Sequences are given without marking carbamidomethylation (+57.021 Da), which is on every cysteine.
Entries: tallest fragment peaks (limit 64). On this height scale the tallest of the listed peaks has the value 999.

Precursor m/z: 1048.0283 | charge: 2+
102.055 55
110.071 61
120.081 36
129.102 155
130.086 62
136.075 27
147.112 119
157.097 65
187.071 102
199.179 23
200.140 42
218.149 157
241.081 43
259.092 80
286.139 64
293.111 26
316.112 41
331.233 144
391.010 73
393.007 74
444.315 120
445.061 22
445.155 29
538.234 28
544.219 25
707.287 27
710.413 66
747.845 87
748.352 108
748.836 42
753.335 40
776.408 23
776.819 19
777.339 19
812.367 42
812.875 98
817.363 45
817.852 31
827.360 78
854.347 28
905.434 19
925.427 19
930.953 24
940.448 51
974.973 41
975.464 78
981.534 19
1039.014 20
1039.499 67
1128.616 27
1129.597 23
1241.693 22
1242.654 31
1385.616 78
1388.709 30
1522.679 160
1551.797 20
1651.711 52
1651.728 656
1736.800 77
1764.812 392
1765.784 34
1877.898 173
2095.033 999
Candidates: no confident match
Measured neutral mass: 2094.042 Da

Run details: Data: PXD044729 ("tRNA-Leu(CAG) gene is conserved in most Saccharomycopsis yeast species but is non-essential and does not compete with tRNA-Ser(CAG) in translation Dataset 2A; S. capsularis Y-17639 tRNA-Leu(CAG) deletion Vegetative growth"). Origin (species): Saccharomycopsis capsularis. Sample details: strain: NRRL Y-17639; genotype: tRNA-Leu(CAG) deletion; material: cells; medium: YPD agar; time: 3 days vegetative growth. The digestion used trypsin. Spectra from Q Exactive. These are deconvoluted peaks, so an ion of higher charge, the precursor included, can appear at its 1+ m/z.